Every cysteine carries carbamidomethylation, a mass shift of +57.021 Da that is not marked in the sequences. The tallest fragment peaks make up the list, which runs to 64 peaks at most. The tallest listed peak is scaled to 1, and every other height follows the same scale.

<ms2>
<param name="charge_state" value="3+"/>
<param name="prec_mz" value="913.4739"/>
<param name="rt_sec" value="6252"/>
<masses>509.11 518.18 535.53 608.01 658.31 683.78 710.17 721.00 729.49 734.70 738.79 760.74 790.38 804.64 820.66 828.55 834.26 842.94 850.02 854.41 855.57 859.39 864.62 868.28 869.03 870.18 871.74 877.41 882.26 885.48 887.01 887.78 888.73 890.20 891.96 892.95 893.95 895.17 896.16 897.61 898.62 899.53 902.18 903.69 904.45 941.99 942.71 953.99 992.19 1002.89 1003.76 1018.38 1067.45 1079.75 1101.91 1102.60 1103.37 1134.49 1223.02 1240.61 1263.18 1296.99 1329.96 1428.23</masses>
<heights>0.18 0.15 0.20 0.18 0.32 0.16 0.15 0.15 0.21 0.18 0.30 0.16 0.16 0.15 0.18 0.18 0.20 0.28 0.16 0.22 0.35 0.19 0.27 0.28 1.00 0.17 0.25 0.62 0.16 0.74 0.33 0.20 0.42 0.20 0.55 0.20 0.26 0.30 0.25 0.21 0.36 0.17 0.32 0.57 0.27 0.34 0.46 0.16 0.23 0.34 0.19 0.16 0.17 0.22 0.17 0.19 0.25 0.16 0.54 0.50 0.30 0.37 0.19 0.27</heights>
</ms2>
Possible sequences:
1. GQLTIDQVFPYPSVLSEEQAQFLK at M+1 (prob. 0.25)
2. GQLTIDQVFPYPSVLSEEQ(deam)AQFLK (prob. 0.15)
3. something else (prob. 0.60)
Observed mass: 2737.400 Da (M+1 peak)
Peak assignments, assuming the first: y4 = 535.53, y13²⁺ = 738.79, b8 = 855.57, b16-H2O²⁺ = 864.62, y16²⁺ = 941.99, b18²⁺ = 1002.89, y9 = 1079.75, b20²⁺ = 1101.91

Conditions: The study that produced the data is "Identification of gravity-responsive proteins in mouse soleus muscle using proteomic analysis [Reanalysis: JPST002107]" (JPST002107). Origin (species): Mus musculus. The peptides result from digestion with trypsin. Instrument and fragmentation method: LTQ Orbitrap Elite, CID. Fragment tolerance: 0.5 m/z.